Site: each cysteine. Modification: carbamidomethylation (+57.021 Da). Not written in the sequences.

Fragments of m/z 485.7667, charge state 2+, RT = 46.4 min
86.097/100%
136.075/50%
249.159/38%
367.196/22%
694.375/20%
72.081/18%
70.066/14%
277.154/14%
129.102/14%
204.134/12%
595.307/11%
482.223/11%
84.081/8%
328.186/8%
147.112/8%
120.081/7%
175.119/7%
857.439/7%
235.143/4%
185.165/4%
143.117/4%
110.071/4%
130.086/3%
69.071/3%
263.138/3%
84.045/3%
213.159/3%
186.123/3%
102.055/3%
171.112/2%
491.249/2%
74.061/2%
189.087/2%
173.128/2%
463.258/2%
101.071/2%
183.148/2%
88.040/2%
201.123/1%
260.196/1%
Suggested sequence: IYVLDYGK
ID confidence: 0.99
Lower-ranked matches: none close
Mods: none; Calculated monoisotopic mass: 969.5171 Da; Share of listed intensity explained: 85%; Bonds covered: 7 of 7; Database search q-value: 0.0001; Residues whose order the peaks leave open: none
Explained peaks:
* 72.08 = immonium V
* 84.08 = immonium K-NH3
* 86.10 = immonium L/I
* 88.04 = immonium D
* 129.10 = y(1)-H2O+
* 130.09 = y(1)-NH3+
* 136.08 = immonium Y
* 147.11 = y(1)+
* 185.17 = internal VL-CO
* 186.12 = y(2)-H2O+
* 204.13 = y(2)+
* 213.16 = internal VL
* 235.14 = internal YV-CO
* 249.16 = a(2)+
* 263.14 = internal YV
* 277.15 = b(2)+
* 328.19 = internal VLD
* 367.20 = y(3)+
* 482.22 = y(4)+
* 491.25 = internal YVLD
* 595.31 = y(5)+
* 694.38 = y(6)+
* 857.44 = y(7)+

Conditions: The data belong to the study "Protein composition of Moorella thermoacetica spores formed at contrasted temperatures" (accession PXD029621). This one is from Moorella thermoacetica ATCC 39073. Conditions of this sample: strain: ATCC 39073; material: spores; treatment: sporulation at 55 °C; medium: meat liver agar; extract: total spore protein extract. Digestion protease: trypsin. Acquisition: HCD on Exactive Plus.